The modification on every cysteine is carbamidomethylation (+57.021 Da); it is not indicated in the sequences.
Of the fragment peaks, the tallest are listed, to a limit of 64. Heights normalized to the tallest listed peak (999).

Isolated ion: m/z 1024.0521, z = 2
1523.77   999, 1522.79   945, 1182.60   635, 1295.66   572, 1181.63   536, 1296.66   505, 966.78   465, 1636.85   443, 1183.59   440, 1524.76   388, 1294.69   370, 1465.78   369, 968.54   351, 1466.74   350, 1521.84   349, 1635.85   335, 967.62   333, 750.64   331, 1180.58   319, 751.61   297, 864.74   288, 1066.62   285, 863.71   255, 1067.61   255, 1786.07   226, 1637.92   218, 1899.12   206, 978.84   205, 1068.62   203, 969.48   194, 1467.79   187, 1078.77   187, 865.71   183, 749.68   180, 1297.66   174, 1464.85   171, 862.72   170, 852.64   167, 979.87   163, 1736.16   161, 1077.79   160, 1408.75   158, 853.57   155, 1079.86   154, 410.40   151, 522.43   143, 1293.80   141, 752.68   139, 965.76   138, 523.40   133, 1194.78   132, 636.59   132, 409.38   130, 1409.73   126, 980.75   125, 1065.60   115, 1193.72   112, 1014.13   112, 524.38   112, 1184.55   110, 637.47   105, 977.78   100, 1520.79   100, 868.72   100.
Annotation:
* 1523.77 = y14
* 1636.85 = y15 +I
* 852.64 = b8
* 1065.60 = b10-17
* 1786.07 = b17-18
* 1524.76 = y14 M+1
* 1637.92 = y15 M+1
Peptide: ISPIILNTVMTIMAAM[+15.9949]SPK (0.50); alternatively ISPIILNTVMTIM[+15.9949]AAMSPK (0.40)
The peaks do not settle the modification site.
Protein: Intermembrane lipid transfer protein VPS13C (Vps13c, Q8BX70) | Position in protein: 2199-2217 | Species: Mus musculus | Observed mass: 2046.090 Da

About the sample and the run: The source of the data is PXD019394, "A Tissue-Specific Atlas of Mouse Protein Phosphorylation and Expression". Sample source (organism): Mus musculus. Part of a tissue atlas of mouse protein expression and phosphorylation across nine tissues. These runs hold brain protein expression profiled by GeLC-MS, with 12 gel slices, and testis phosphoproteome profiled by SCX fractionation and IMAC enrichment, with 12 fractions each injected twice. Conditions of this sample: run type: fraction series; material: brain; extract: whole proteome, in-gel tryptic digest; fraction: 3. Cleavage enzyme: trypsin. Acquired on LTQ Orbitrap with CID. Fragment tolerance: 0.5 m/z.